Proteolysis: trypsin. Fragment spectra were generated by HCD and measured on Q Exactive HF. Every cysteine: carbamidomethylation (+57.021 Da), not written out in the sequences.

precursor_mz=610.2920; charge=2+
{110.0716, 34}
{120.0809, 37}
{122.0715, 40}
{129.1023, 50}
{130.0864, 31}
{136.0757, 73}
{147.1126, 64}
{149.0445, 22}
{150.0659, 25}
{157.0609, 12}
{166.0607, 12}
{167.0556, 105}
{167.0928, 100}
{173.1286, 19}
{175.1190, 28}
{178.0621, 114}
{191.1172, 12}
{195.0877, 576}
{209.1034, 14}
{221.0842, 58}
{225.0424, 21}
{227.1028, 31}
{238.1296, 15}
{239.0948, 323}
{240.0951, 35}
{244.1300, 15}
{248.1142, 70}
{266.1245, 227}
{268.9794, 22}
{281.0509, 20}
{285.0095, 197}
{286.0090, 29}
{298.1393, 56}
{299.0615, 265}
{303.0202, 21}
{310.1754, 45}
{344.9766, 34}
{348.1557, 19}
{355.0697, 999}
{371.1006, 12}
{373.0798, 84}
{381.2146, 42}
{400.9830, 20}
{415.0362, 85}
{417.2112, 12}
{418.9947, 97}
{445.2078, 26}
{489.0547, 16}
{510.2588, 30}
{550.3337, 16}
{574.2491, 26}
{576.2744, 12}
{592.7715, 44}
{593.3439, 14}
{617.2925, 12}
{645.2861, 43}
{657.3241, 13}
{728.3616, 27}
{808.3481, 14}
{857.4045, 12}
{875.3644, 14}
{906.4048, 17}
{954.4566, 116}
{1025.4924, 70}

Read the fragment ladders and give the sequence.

Precursor (2+) at m/z 610.2920: neutral mass 1218.569 Da.

The y series goes from the C-terminus, and its starting value is water plus a proton (19.018):
y1 147.1126: +128.0948 = K
y2 310.1754: +163.0628 = Y
y3 381.2146: +71.0392 = A
y4 510.2588: +129.0442 = E
y5 657.3241: +147.0653 = F
y6 728.3616: +71.0375 = A
y7 857.4045: +129.0429 = E
y8 954.4566: +97.0521 = P
y9 1025.4924: +71.0358 = A
What is left from the last y ion to MH+: 194.08 = a mass that would fit G + H

b series, N-terminal end first, starting from the mass of a proton (1.007):
b2 195.0877: +194.0804 = a mass that would fit G + H
b3 266.1245: +71.0368 = A

Combined: (194.0804 Da)APEAFEAYK. These steps give only the mass of each gap.

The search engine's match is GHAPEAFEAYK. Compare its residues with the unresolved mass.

The gap of 194.0804 is GH, calculated 194.080.
Whole peptide: calculated 1218.567 Da, measured 1218.569.

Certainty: 0.99
Annotation:
m/z 110.0716: H immonium
m/z 120.0809: F immonium
m/z 129.1023: y1-H2O
m/z 130.0864: y1-NH3
m/z 136.0757: Y immonium
m/z 147.1126: y1
m/z 167.0928: a2
m/z 195.0877: b2
m/z 238.1296: a3
m/z 248.1142: b3-H2O
m/z 266.1245: b3
m/z 298.1393: int(APE)
m/z 310.1754: y2
m/z 348.1557: int(EAF)
m/z 381.2146: y3
m/z 445.2078: int(PEAF)
m/z 510.2588: y4
m/z 574.2491: int(PEAFE)
m/z 645.2861: int(PEAFEA)
m/z 657.3241: y5
m/z 728.3616: y6
m/z 857.4045: y7
m/z 954.4566: y8
m/z 1025.4924: y9